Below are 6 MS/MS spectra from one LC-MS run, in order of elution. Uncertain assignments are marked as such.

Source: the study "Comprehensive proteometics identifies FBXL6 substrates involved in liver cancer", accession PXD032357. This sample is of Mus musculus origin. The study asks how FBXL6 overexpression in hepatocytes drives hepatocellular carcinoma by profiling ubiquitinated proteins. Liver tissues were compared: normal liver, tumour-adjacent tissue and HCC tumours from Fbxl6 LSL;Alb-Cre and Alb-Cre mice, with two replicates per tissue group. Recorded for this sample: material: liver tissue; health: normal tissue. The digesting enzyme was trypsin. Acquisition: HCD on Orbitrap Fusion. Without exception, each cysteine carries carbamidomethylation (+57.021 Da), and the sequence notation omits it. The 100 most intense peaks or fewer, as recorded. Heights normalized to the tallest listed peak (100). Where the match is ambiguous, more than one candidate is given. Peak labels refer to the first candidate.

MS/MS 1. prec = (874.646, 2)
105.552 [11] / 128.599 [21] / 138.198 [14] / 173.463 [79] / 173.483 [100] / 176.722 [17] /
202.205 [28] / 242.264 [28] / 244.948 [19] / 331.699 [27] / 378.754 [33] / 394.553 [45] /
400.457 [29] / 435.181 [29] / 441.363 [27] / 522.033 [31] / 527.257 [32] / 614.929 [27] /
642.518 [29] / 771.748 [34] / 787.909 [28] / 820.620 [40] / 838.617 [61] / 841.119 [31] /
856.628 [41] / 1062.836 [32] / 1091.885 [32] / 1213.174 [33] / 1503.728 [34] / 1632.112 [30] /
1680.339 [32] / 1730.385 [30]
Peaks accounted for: -
Match: unknown

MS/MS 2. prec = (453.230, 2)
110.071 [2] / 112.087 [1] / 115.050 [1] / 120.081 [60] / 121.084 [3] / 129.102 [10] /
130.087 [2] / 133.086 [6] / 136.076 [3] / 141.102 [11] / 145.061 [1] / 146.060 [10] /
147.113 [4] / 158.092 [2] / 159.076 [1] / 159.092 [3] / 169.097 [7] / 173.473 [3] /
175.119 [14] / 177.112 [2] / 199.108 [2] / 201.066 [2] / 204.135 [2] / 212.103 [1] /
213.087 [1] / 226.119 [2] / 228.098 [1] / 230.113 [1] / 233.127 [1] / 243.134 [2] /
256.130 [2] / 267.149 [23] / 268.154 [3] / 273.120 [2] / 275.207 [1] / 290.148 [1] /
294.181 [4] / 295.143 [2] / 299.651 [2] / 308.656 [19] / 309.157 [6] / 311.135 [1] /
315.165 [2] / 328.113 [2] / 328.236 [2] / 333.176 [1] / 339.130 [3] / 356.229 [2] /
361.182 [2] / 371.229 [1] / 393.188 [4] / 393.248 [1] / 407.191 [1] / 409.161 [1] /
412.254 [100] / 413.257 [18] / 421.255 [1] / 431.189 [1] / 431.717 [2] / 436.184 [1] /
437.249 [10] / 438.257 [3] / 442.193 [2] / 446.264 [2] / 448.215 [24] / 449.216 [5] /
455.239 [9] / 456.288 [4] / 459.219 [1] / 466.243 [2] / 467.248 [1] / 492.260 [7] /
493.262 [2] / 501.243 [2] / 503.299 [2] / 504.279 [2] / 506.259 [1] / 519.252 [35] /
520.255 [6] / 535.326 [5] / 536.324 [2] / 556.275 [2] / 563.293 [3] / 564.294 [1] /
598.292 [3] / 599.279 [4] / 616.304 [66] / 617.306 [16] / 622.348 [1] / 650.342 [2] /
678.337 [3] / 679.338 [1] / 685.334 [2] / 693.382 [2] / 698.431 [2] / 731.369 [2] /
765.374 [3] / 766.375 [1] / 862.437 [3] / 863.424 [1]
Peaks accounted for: -
Match: no confident match

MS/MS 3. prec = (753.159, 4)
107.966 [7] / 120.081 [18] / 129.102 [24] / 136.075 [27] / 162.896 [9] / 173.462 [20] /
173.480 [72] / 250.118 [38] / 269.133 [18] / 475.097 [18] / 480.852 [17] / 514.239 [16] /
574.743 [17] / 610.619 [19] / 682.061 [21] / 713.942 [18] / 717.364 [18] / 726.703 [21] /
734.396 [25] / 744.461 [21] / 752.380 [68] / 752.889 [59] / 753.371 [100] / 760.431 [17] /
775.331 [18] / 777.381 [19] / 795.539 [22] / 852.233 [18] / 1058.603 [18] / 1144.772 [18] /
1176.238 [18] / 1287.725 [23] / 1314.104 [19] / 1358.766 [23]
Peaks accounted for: -
Match: unassigned

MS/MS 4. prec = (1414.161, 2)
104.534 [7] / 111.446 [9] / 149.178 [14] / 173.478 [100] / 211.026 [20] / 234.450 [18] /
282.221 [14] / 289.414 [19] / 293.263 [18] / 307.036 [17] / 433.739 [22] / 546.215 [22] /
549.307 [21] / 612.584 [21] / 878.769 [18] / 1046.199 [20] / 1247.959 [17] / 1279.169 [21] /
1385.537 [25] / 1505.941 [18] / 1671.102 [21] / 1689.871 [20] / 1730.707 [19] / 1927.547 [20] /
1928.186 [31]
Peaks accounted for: -
Match: unidentified

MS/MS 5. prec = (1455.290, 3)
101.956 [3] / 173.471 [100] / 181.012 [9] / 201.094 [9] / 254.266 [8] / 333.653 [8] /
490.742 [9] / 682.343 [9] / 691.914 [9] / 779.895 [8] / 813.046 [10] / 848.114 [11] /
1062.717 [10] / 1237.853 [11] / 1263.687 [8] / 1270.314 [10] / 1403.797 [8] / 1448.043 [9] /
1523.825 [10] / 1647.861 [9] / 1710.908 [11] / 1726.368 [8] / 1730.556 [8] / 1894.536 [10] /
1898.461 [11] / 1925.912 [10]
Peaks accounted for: -
Match: unknown

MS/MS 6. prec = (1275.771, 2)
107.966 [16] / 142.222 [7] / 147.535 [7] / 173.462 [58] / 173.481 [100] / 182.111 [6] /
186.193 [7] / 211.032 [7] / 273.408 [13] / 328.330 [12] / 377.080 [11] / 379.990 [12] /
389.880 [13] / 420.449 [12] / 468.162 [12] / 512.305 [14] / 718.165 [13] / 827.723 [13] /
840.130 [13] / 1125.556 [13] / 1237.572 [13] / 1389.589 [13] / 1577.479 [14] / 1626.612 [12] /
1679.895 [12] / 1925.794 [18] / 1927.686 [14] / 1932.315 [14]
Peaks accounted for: -
Match: none found